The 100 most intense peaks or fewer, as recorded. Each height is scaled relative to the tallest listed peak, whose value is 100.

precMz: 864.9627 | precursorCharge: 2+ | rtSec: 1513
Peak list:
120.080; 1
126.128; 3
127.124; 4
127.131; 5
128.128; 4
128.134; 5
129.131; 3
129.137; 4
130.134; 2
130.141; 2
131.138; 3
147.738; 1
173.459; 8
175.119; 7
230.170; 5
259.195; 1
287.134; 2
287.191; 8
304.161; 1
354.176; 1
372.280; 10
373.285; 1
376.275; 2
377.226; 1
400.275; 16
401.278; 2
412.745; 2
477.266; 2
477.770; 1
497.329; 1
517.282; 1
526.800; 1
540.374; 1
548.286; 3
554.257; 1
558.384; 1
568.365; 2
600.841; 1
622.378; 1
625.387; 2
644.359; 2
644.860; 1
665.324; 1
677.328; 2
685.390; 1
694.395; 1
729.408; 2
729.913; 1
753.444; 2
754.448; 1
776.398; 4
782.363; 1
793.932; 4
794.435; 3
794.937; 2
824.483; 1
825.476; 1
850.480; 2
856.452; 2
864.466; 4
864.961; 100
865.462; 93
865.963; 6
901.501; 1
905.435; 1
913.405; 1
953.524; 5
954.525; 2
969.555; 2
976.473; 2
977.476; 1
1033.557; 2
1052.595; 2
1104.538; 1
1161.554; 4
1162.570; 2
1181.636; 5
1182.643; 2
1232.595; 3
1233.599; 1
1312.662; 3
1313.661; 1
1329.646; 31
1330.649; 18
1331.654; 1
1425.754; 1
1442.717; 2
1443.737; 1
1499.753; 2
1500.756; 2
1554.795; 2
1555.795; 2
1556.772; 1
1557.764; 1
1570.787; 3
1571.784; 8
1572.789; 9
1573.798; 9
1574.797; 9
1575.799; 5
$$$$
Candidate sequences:
1. (+229.16)-GLPAGQAEVEMIER	high
Formula: C71[13C]4H126N19[15N]O24S | Error: +1.7 ppm | Bonds covered: 12 of 13 | Taxon: Homo sapiens | Observed mass: 1727.911 Da | Stretches of unproven order: M11-I12
Fragment assignments: 175.119 is y1 +R | 304.161 is y2 +E | 548.286 is y4 +MI | 677.328 is y5 +E | 776.398 is y6 +V | 905.435 is y7 +E | 976.473 is y8 +A | 1104.538 is y9 +Q | 1161.554 is y10 +G | 1232.595 is y11 +A | 1329.646 is y12 +P | 665.324 is y12 2+ | 1442.717 is y13 +L | 287.191 is b1 +(+229.16)-G | 400.275 is b2 +L | 497.329 is b3 +P | 568.365 is b4 +A | 625.387 is b5 +G | 753.444 is b6 +Q | 824.483 is b7 +A | 953.524 is b8 +E | 1052.595 is b9 +V | 1181.636 is b10 +E | 1425.754 is b12 +MI | 1554.795 is b13 +E | 287.134 is y2-NH3 | 259.195 is a1 | 372.280 is a2 | 540.374 is a4 | 856.452 is precursor-NH3 2+ | 864.961 is precursor 2+ | 354.176 is internal PAGQ | 554.257 is internal PAGQAE | 230.170 is whole tag | 126.128 is reporter ion | 127.124 is reporter ion | 127.131 is reporter ion | 128.128 is reporter ion | 128.134 is reporter ion | 129.131 is reporter ion | 129.137 is reporter ion | 130.134 is reporter ion | 130.141 is reporter ion | 131.138 is reporter ion | 373.285 is a2 isotope | 401.278 is b2 isotope | 754.448 is b6 isotope | 865.462 is precursor 2+ isotope | 865.963 is precursor 2+ 2nd isotope | 954.525 is b8 isotope | 977.476 is y8 isotope | 1182.643 is b10 isotope | 1233.599 is y11 isotope | 1330.649 is y12 isotope | 1331.654 is y12 2nd isotope | 1555.795 is b13 isotope

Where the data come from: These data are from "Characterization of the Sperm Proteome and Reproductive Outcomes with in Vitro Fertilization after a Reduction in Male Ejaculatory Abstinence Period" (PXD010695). The sample was sourced from Homo sapiens. Sperm proteins digested with trypsin; label-free LC-MS/MS proteomics and analysis of lysine modifications (trimethyl, butyryl, propionyl, malonyl). Conditions of this sample: material: sperm from semen; clinical group: normal. Protease: trypsin. Measured on Orbitrap Fusion (HCD).